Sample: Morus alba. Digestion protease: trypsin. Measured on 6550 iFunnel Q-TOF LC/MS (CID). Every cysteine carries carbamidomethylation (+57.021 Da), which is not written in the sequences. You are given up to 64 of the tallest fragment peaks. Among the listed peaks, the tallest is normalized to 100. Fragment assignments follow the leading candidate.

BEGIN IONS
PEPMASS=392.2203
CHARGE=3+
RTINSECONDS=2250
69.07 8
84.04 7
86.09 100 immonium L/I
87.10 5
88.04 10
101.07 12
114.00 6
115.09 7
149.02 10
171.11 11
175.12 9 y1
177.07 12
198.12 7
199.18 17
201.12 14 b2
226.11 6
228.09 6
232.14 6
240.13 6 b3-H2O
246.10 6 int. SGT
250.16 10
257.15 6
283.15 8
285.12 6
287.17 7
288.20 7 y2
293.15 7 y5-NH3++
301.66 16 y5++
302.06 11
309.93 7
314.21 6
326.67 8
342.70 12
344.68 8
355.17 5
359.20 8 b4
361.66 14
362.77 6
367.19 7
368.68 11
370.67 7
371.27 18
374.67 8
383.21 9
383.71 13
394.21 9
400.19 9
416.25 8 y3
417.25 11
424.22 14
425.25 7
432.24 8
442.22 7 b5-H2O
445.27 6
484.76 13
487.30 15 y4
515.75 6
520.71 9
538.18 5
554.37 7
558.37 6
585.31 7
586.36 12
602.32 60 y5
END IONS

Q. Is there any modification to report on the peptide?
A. No, there is none to report.

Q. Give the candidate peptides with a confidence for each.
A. ISGTTIDAQLR [confident, 98%]

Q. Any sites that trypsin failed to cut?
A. None were missed.

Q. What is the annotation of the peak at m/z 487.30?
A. The peak at m/z 487.30 is the ion y4, which here means the last 4 residues (AQLR), charge 1+.

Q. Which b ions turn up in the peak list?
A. b2 and b4.